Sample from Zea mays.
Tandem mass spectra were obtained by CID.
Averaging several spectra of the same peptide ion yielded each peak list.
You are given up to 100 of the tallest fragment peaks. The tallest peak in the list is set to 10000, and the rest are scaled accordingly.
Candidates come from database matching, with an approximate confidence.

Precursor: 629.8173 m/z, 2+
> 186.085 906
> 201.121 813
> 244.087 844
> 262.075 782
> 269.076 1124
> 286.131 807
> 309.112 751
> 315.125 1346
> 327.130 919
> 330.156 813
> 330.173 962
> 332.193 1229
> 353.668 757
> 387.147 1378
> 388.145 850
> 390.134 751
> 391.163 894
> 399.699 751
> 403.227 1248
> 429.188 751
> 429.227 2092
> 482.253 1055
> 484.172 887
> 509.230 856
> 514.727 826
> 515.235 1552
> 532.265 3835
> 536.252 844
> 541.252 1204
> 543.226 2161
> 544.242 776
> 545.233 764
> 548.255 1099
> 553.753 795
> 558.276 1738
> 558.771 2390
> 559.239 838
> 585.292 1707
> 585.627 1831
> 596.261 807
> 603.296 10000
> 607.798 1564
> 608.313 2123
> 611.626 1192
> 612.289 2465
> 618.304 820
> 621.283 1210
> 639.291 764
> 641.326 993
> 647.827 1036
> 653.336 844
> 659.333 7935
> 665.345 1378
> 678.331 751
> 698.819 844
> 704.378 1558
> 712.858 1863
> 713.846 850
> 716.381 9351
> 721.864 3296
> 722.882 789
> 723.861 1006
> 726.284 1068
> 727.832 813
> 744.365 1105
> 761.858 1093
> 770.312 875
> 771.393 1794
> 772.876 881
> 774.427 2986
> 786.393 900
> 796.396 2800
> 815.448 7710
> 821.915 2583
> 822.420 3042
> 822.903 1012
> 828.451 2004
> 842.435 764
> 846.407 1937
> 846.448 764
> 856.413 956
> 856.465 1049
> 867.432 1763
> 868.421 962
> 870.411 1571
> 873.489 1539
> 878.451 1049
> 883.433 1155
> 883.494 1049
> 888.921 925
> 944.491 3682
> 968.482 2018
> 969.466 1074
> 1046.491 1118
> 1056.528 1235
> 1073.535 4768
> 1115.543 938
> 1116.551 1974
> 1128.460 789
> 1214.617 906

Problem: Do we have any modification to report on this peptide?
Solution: No.

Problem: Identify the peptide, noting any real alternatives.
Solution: GQEEVLAELDR
Probability: 99%
Not ruled out: -

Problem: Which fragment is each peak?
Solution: b2 at 186.085 | b3 at 315.125 | QEE internal at 387.147 | y3 at 403.227 | AELD internal at 429.188 | y4-NH3 at 515.235 | y4 at 532.265 | b5 at 543.226 | y5-H2O at 585.292 | y5 at 603.296 | precursor-NH3^2+ at 621.283 | b6-NH3 at 639.291 | y6 at 716.381 | y7 at 815.448 | y8 at 944.491 | b9 at 969.466 | y9 at 1073.535

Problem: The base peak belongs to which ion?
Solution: m/z 603.296 represents y5, namely the last 5 residues (AELDR), charge 1+.

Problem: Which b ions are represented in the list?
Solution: b2, b3, b5 and b9.